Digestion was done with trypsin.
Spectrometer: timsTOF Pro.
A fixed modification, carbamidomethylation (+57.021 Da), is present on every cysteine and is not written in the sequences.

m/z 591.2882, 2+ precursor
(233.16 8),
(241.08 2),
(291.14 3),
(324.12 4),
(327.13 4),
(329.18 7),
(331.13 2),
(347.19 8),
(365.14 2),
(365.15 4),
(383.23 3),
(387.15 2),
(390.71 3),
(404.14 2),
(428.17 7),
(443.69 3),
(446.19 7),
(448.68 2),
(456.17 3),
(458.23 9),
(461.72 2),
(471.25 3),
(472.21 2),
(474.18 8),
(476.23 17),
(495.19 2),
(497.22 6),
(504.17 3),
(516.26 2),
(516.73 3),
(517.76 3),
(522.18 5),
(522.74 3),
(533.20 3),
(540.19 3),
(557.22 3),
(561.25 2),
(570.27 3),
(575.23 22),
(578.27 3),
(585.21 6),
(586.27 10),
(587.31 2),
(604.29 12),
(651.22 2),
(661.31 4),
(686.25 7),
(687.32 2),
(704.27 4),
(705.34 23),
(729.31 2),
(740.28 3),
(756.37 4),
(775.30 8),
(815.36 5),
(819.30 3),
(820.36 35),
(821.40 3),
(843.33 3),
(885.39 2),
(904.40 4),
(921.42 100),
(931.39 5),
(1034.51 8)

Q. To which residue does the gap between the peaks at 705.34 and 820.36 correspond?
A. With a residue mass of 115.03, aspartate (D) matches the gap of 115.02.

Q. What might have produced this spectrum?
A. FITDTQEEAK, probability 0.99

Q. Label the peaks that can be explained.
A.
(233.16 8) [a2],
(241.08 2) [none],
(291.14 3) [none],
(324.12 4) [none],
(327.13 4) [none],
(329.18 7) [y3-18],
(331.13 2) [none],
(347.19 8) [y3],
(365.14 2) [none],
(365.15 4) [none],
(383.23 3) [none],
(387.15 2) [int. QEE],
(390.71 3) [none],
(404.14 2) [none],
(428.17 7) [none],
(443.69 3) [none],
(446.19 7) [int. TDTQ],
(448.68 2) [none],
(456.17 3) [none],
(458.23 9) [y4-18],
(461.72 2) [none],
(471.25 3) [none],
(472.21 2) [none],
(474.18 8) [int. DTQE],
(476.23 17) [y4],
(495.19 2) [none],
(497.22 6) [none],
(504.17 3) [none],
(516.26 2) [none],
(516.73 3) [none],
(517.76 3) [y9(2+)],
(522.18 5) [none],
(522.74 3) [none],
(533.20 3) [none],
(540.19 3) [none],
(557.22 3) [none],
(561.25 2) [none],
(570.27 3) [none],
(575.23 22) [none],
(578.27 3) [b5],
(585.21 6) [none],
(586.27 10) [y5-18],
(587.31 2) [none],
(604.29 12) [y5],
(651.22 2) [none],
(661.31 4) [none],
(686.25 7) [none],
(687.32 2) [y6-18],
(704.27 4) [none],
(705.34 23) [y6],
(729.31 2) [none],
(740.28 3) [none],
(756.37 4) [none],
(775.30 8) [none],
(815.36 5) [none],
(819.30 3) [none],
(820.36 35) [y7],
(821.40 3) [none],
(843.33 3) [none],
(885.39 2) [none],
(904.40 4) [y8-17],
(921.42 100) [y8],
(931.39 5) [none],
(1034.51 8) [y9]